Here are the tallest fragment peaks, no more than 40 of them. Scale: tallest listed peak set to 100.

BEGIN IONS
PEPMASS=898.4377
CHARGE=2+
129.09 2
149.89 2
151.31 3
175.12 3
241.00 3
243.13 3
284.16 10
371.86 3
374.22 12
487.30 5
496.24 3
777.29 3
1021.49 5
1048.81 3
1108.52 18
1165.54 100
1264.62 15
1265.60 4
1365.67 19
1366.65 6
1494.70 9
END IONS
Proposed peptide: STIETVGSC[Carbamidomethyl]C[Carbamidomethyl]TLIAQR 0.99
Modifications: carbamidomethylation on C9 and carbamidomethylation on C10; Precursor error: +0.2 ppm; Intensity explained: 85%; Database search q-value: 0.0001; Organism: Trichoplusia ni
Marked peaks: 1165.54 = y(10) | 1365.67 = y(12) | 1108.52 = y(9) | 1264.62 = y(11) | 374.22 = y(3) | 284.16 = b(3)-H2O | 1494.70 = y(13) | 1021.49 = y(8) | 487.30 = y(4) | 243.13 = internal IE | 175.12 = y(1)

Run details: The study covers Spodoptera frugiperda and Trichoplusia ni. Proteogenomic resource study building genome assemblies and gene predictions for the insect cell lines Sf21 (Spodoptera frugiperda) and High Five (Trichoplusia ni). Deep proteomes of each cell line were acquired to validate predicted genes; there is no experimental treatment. Sample details: strain: High Five; material: cells; extract: tryptic peptides, high pH reversed-phase prefractionated; method: MaxQuant Andromeda peak list, HCD FTMS. The protease here was trypsin. Peaks come from MaxQuant's processed lists, in which most multiply charged fragments are given as 1+.